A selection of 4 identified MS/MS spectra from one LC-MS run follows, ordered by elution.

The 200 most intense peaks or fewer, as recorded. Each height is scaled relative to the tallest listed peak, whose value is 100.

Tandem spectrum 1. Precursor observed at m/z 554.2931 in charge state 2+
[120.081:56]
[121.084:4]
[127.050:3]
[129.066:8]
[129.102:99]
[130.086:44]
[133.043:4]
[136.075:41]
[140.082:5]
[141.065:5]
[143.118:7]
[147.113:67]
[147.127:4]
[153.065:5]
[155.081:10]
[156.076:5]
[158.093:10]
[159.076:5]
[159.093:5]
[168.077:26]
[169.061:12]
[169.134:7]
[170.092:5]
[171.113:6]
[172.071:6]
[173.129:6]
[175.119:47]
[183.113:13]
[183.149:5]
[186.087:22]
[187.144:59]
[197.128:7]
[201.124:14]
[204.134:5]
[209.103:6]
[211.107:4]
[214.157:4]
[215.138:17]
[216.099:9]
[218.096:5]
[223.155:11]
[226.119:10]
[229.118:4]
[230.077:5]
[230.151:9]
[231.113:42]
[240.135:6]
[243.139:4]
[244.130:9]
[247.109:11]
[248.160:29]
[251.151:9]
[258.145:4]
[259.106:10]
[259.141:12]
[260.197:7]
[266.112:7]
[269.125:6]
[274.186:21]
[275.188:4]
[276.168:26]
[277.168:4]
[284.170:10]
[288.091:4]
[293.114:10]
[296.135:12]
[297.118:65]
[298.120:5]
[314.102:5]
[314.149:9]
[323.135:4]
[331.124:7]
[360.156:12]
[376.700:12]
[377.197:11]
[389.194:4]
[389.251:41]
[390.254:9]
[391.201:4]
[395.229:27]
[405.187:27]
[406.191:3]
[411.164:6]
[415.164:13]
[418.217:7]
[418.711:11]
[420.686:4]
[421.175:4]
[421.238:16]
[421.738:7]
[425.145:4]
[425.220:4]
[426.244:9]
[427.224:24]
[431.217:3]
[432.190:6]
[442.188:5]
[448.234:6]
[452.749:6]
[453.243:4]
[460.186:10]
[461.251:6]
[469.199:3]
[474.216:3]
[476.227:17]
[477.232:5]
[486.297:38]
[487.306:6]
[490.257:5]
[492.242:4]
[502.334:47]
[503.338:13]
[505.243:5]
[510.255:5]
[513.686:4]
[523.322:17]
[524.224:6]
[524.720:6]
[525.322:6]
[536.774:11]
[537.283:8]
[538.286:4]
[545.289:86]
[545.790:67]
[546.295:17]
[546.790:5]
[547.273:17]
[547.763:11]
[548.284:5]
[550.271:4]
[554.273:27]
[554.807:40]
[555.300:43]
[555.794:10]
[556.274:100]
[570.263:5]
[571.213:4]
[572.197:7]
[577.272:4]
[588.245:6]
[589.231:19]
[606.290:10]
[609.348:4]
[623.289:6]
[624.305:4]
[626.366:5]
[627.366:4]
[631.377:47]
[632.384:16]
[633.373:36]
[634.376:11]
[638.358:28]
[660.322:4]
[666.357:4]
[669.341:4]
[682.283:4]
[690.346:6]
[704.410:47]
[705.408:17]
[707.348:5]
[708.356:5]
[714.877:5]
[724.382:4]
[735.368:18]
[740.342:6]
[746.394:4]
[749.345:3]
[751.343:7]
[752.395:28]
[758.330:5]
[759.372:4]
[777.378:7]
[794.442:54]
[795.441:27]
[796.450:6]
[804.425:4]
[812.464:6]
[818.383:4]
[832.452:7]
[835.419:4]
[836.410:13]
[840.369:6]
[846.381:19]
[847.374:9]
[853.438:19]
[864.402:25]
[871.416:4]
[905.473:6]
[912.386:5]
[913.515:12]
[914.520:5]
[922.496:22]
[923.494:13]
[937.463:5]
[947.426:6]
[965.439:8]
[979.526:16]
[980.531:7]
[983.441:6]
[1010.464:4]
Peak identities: 136.075 (Y immonium), 158.093 (a(2)), 168.077 (b(2)-H2O), 169.061 (b(2)-NH3), 175.119 (y(1)), 186.087 (b(2)), 259.141 (y(2)-NH3), 276.168 (y(2)), 277.168 (y(2) M+1), 296.135 (b(3)-H2O), 297.118 (b(3)-NH3), 298.120 (b(3)-NH3 M+1), 314.149 (b(3)), 389.251 (y(3)), 390.254 (y(3) M+1), 421.175 (internal QYE), 452.749 (y(7)-H2O^2), 453.243 (y(7)-NH3^2), 460.186 (b(4)-NH3), 502.334 (y(4)), 503.338 (y(4) M+1), 545.289 (prec-H2O^2), 545.790 (prec-H2O^2 M+1), 546.295 (prec-H2O^2 M+2), 588.245 (b(5)-H2O), 589.231 (b(5)-NH3), 631.377 (y(5)), 632.384 (y(5) M+1), 794.442 (y(6)), 795.441 (y(6) M+1), 796.450 (y(6) M+2), 905.473 (y(7)-NH3), 922.496 (y(7)), 923.494 (y(7) M+1), 979.526 (y(8)), 980.531 (y(8) M+1)
Best hit: QGQYEILTR - 99%

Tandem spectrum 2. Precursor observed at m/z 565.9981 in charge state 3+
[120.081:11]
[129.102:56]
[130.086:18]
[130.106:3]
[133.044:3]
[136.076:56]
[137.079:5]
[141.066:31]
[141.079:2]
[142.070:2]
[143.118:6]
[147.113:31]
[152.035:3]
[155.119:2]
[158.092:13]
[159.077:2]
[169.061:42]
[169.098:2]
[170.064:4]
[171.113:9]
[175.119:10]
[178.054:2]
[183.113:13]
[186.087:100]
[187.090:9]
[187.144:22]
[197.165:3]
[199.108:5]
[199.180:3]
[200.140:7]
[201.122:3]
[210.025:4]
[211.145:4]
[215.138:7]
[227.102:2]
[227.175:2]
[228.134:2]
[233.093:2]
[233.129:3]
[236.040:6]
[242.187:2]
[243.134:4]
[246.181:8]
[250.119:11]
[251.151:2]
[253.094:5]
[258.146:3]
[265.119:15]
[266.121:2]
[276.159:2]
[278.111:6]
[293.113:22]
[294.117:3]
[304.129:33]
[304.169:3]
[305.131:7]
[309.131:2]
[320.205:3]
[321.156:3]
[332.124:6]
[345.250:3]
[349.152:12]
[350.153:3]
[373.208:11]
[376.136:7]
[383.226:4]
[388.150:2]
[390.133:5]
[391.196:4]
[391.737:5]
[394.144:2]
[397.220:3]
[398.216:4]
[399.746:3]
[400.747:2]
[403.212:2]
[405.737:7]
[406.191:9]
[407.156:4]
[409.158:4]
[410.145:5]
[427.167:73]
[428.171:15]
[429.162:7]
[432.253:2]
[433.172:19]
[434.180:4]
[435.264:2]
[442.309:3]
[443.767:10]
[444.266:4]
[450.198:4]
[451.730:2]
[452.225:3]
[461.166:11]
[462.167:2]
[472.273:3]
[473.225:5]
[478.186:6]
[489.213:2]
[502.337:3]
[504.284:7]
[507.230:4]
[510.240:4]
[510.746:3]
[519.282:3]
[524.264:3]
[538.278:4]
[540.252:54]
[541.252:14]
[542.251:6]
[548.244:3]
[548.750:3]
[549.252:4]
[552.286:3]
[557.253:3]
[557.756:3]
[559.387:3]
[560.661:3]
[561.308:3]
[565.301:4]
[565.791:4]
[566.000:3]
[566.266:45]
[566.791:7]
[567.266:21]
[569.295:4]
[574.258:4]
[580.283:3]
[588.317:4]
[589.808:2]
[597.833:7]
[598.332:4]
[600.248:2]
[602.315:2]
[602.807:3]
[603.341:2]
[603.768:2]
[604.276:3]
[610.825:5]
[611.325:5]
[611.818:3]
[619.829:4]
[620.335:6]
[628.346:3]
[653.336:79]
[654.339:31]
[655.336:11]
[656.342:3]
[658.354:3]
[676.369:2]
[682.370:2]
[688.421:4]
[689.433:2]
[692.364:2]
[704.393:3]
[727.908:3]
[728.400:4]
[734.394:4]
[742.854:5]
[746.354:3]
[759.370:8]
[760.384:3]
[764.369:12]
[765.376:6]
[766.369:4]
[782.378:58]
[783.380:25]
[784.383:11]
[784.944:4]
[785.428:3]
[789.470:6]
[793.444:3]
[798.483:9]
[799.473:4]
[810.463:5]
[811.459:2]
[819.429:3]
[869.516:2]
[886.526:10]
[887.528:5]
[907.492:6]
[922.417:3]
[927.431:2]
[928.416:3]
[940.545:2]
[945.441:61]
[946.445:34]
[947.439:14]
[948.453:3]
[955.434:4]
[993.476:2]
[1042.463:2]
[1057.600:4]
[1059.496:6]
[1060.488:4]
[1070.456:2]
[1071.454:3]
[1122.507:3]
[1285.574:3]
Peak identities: 120.081 (F immonium), 129.102 (y(1)-H2O), 130.086 (y(1)-NH3), 130.106 (y(1)-H2O M+1), 147.113 (y(1)), 242.187 (b(2)), 246.181 (y(2)), 320.205 (b(5)^2), 345.250 (y(3)), 397.220 (b(7)-NH3^2), 405.737 (b(7)^2), 443.767 (y(8)^2), 444.266 (y(8)^2 M+1), 502.337 (b(4)), 559.387 (y(5)), 566.000 (prec^3), 569.295 (b(10)^2), 597.833 (y(11)^2), 598.332 (y(11)^2 M+1), 610.825 (b(11)-H2O^2), 611.325 (b(11)-NH3^2), 619.829 (b(11)^2), 620.335 (b(11)^2 M+1), 676.369 (b(12)^2), 688.421 (y(6)), 727.908 (y(13)^2), 789.470 (y(7)), 793.444 (b(7)-NH3), 810.463 (b(7)), 811.459 (b(7) M+1), 886.526 (y(8)), 887.528 (y(8) M+1), 1057.600 (y(10))
Best hit: KLFLHGNPTETIVVK - 90%

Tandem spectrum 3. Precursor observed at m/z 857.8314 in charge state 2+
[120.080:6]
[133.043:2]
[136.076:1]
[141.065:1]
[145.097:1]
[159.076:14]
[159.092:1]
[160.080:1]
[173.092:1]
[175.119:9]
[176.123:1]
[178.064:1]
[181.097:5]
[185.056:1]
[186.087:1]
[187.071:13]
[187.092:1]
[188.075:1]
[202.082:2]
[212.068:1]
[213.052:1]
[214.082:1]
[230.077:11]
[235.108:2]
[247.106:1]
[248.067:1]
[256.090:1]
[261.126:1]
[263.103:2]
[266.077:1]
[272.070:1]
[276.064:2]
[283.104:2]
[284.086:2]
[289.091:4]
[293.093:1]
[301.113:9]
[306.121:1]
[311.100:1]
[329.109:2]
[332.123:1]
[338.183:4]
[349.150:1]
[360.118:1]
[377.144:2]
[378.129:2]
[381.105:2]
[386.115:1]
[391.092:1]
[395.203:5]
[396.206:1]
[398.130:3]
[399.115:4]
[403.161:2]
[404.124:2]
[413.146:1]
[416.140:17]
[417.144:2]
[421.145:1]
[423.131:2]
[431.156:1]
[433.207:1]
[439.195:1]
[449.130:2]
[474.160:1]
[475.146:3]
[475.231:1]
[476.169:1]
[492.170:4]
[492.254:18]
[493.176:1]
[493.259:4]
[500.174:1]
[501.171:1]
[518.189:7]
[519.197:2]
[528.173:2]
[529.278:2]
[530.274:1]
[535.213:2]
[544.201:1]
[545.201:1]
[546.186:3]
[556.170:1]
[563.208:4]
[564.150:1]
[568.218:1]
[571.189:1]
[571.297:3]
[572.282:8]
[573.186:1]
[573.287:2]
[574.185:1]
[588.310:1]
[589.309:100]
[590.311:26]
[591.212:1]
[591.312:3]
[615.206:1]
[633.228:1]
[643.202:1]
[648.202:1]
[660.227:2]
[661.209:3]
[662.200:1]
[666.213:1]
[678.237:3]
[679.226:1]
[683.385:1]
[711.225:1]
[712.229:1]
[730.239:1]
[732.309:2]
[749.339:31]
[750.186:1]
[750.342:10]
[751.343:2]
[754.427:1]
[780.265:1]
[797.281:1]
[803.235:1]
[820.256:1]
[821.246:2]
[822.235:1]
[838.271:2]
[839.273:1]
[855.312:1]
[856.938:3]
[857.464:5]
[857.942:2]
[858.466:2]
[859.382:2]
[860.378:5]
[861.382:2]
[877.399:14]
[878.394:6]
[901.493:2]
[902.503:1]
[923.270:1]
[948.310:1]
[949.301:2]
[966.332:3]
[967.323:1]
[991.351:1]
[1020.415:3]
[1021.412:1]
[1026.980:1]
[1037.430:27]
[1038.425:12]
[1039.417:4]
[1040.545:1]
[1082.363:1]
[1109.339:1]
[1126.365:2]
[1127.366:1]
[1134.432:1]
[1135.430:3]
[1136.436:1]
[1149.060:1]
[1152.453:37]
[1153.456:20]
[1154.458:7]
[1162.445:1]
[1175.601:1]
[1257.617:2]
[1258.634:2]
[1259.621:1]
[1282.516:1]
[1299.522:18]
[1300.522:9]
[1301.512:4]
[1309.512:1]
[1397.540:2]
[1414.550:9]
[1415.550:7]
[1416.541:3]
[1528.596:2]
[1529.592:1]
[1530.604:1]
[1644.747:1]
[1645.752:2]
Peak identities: 120.080 (F immonium), 133.043 (C(cam) immonium), 136.076 (Y immonium), 159.076 (a(2)), 160.080 (a(2) M+1), 175.119 (y(1)), 176.123 (y(1) M+1), 186.087 (internal AN), 187.071 (b(2)), 188.075 (b(2) M+1), 202.082 (internal ND-CO), 230.077 (internal ND), 235.108 (internal DF-CO), 248.067 (internal DC[+57.0215]-CO), 263.103 (internal DF), 276.064 (internal DC[+57.0215]), 283.104 (b(3)-H2O), 284.086 (b(3)-NH3), 301.113 (b(3)), 338.183 (y(2)), 377.144 (internal NDF), 378.129 (internal DFD), 395.203 (y(3)), 396.206 (y(3) M+1), 398.130 (b(4)-H2O), 399.115 (b(4)-NH3), 404.124 (internal DC[+57.0215]Q), 416.140 (b(4)), 417.144 (b(4) M+1), 423.131 (internal FDC[+57.0215]), 449.130 (internal C[+57.0215]QC[+57.0215]), 475.231 (y(4)-NH3), 492.170 (internal NDFD), 492.254 (y(4)), 493.176 (internal NDFD M+1), 493.259 (y(4) M+1), 535.213 (a(5)), 545.201 (b(5)-H2O), 546.186 (b(5)-NH3), 563.208 (b(5)), 564.150 (internal DC[+57.0215]QC[+57.0215]), 568.218 (y(9)-NH3^2), 572.282 (y(5)-NH3), 573.287 (y(5)-NH3 M+1), 589.309 (y(5)), 590.311 (y(5) M+1), 591.312 (y(5) M+2), 660.227 (b(6)-H2O), 661.209 (b(6)-NH3), 678.237 (b(6)), 732.309 (y(6)-NH3), 749.339 (y(6)), 750.342 (y(6) M+1), 751.343 (y(6) M+2), 820.256 (b(7)-H2O), 821.246 (b(7)-NH3), 838.271 (b(7)), 839.273 (b(7) M+1), 860.378 (y(7)-NH3), 861.382 (y(7)-NH3 M+1), 877.399 (y(7)), 948.310 (b(8)-H2O), 949.301 (b(8)-NH3), 966.332 (b(8)), 1037.430 (y(8)), 1038.425 (y(8) M+1), 1109.339 (b(9)-NH3), 1126.365 (b(9)), 1127.366 (b(9) M+1), 1135.430 (y(9)-NH3), 1136.436 (y(9)-NH3 M+1), 1152.453 (y(9)), 1153.456 (y(9) M+1), 1154.458 (y(9) M+2), 1299.522 (y(10)), 1300.522 (y(10) M+1), 1414.550 (y(11)), 1415.550 (y(11) M+1), 1528.596 (y(12)), 1529.592 (y(12) M+1), 1530.604 (y(12) M+2)
Best hit: DANDFDC[+57.0215]QC[+57.0215]PPGYR - 99%

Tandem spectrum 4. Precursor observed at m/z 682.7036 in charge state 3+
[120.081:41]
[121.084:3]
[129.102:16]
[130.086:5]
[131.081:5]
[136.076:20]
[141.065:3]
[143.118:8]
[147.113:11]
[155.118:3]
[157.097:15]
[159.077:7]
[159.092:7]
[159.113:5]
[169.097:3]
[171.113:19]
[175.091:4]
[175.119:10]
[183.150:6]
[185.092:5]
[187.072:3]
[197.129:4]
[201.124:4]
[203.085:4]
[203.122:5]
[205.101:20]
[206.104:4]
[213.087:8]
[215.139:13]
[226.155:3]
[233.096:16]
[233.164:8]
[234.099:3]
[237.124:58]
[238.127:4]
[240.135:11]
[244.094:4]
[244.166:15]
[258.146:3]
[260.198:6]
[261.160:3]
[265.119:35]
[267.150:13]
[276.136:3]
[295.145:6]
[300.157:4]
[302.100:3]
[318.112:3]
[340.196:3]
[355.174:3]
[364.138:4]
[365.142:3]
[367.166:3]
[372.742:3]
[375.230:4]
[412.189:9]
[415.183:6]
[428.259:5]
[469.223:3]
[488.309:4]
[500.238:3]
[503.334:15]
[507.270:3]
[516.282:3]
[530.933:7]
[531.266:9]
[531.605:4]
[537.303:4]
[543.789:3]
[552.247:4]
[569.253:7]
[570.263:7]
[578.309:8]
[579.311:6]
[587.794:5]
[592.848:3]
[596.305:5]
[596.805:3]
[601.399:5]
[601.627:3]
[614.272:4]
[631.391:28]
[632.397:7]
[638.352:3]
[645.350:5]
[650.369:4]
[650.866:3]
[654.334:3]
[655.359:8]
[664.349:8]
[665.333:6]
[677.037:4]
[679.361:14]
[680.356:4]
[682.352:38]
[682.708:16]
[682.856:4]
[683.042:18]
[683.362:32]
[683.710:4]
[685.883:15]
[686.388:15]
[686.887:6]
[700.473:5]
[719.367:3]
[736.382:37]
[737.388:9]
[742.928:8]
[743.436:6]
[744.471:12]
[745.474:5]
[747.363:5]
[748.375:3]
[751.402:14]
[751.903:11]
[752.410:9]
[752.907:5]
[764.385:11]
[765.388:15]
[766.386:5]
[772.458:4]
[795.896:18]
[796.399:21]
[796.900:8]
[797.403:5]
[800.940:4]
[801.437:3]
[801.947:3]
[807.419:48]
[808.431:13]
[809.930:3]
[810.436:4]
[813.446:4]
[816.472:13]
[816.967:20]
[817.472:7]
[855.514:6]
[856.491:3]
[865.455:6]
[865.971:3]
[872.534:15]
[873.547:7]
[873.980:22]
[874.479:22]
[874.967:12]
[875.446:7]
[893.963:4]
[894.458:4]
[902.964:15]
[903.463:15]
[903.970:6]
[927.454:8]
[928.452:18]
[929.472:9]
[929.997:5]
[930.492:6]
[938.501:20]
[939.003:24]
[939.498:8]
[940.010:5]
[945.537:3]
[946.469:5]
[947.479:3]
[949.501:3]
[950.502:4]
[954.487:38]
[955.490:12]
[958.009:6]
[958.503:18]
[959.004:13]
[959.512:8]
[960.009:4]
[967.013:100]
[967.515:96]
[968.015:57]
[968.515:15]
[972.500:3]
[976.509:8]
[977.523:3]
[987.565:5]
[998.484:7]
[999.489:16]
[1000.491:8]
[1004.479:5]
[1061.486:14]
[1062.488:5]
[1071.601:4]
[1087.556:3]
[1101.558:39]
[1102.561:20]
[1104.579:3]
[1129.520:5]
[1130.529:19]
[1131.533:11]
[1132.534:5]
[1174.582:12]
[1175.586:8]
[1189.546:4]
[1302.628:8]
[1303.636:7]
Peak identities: 120.081 (F immonium), 121.084 (F immonium M+1), 129.102 (y(1)-H2O), 130.086 (y(1)-NH3), 143.118 (a(2)), 147.113 (y(1)), 171.113 (b(2)), 300.157 (b(3)), 302.100 (internal GED), 372.742 (y(6)^2), 415.183 (b(4)), 428.259 (y(7)-NH3^2), 503.334 (y(4)), 587.794 (b(10)^2), 631.391 (y(5)), 632.397 (y(5) M+1), 677.037 (prec-NH3^3), 682.708 (prec^3), 683.042 (prec^3 M+1), 742.928 (y(12)^2), 743.436 (y(12)^2 M+1), 744.471 (y(6)), 745.474 (y(6) M+1), 816.472 (y(13)^2), 816.967 (y(13)^2 M+1), 817.472 (y(13)^2 M+2), 855.514 (y(7)-NH3), 872.534 (y(7)), 873.980 (y(14)^2), 874.479 (y(14)^2 M+1), 928.452 (b(8)-H2O), 929.997 (y(15)-NH3^2), 930.492 (y(15)-NH3^2 M+1), 938.501 (y(15)^2), 939.003 (y(15)^2 M+1), 939.498 (y(15)^2 M+2), 946.469 (b(8)), 947.479 (b(8) M+1), 950.502 (b(16)^2), 958.009 (y(16)-H2O^2), 958.503 (y(16)-NH3^2), 959.004 (y(16)-NH3^2 M+1), 959.512 (y(16)-NH3^2 M+2), 960.009 (y(16)-NH3^2 M+3), 967.013 (y(16)^2), 967.515 (y(16)^2 M+1), 968.015 (y(16)^2 M+2), 968.515 (y(16)^2 M+3), 987.565 (y(8)), 1174.582 (b(10)), 1175.586 (b(10) M+1), 1302.628 (b(11)), 1303.636 (b(11) M+1)
Best hit: IGEDFIRDLDQLQSLRK - 98%
Apparently also in the isolation window: TYFFAGPIYMR/2 at m/z 683.34, with 175.119 (y(1)), 265.119 (b(2)), 412.189 (b(3)), 469.223 (y(3)), 679.361 (y(5)), 736.382 (y(6)), 807.419 (y(7)), 954.487 (y(8)), 1101.558 (y(9))

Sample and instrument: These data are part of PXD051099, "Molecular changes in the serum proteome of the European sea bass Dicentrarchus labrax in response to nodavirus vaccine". The biological material was derived from Dicentrarchus labrax. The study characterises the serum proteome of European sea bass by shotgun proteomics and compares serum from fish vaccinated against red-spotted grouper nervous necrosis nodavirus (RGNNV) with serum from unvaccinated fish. Recorded for this sample: material: blood serum. Proteins were digested with trypsin. Which instrument? Orbitrap Exploris 480.